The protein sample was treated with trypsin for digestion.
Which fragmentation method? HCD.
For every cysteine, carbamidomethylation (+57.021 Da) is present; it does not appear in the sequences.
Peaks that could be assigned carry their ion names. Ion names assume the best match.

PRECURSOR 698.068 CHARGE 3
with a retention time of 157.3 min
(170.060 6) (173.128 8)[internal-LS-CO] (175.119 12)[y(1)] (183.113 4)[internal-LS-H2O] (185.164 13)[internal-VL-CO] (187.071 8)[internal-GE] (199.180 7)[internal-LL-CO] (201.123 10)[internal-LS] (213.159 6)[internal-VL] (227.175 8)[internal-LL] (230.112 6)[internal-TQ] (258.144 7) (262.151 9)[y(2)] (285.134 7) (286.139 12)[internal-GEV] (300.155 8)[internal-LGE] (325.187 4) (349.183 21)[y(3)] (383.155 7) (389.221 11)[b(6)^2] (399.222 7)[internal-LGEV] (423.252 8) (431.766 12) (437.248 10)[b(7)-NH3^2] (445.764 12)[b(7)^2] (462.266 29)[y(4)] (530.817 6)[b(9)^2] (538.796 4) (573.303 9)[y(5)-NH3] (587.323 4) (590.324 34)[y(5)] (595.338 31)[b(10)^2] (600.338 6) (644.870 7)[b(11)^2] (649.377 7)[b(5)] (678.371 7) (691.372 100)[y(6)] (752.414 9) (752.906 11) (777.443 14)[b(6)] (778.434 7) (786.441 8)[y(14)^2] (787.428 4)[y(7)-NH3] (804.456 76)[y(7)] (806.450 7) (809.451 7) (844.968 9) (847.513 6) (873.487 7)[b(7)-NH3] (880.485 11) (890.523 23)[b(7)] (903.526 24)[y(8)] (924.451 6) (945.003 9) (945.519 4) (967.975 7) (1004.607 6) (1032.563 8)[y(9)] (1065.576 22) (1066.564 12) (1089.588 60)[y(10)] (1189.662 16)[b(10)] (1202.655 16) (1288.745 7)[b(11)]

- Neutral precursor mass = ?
  It comes to 2091.182 Da, via (m/z − 1.00728) × 3.

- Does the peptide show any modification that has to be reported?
  Yes, namely carbamylation on the N-terminus.

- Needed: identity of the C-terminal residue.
  R (arginine).

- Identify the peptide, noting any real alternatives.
  1. [+43.0058]-VLKHQQLLGEVLTQLSSR, almost certain

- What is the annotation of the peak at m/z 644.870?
  Assignment for m/z 644.870: b(11)^2, i.e. the first 11 residues (VLKHQQLLGEV), charge 2+.

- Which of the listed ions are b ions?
  b5, b6, b7, b9, b10 and b11.

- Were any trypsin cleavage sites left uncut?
  1 missed: after K3.

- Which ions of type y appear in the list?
  y1, y2, y3, y4, y5, y6, y7, y8, y9, y10 and y14.